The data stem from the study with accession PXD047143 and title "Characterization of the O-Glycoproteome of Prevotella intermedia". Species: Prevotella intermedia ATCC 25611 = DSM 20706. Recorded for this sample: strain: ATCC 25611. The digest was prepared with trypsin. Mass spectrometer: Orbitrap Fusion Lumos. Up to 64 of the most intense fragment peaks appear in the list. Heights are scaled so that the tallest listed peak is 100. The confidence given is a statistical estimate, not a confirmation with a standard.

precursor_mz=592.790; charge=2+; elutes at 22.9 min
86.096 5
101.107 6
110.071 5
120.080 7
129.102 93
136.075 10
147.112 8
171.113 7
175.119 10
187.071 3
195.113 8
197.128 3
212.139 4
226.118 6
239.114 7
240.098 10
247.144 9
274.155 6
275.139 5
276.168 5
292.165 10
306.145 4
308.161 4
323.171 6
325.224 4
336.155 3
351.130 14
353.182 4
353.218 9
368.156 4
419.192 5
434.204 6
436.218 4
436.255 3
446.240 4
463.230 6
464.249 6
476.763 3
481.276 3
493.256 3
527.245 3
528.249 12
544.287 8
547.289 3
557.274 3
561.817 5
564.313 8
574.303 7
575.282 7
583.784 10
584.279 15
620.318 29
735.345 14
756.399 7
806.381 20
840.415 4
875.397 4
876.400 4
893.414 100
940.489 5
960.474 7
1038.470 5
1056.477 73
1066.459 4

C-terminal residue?
Residue: arginine (R).

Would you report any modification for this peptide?
None to report.

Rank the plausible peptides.
- KYSADMNVTR | 99%

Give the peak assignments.
101.107  a1
136.075  immonium Y
175.119  y1
187.071  int. AD
274.155  b2-H2O
275.139  b2-NH3
276.168  y2
292.165  b2
583.784  parent-H2O++
584.279  parent-NH3++
620.318  y5
735.345  y6
806.381  y7
875.397  y8-H2O
876.400  y8-H2O M+1
893.414  y8
1038.470  y9-H2O
1056.477  y9

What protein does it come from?
Xylanase (CTM50_07770, A0A2D3NBY3), residues 195 to 204; it is shared, with other genes numbering 12.

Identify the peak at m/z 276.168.
m/z 276.168 corresponds to y2, i.e. the last 2 residues (TR), charge 1+.

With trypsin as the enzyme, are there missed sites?
1, C-terminal to K1.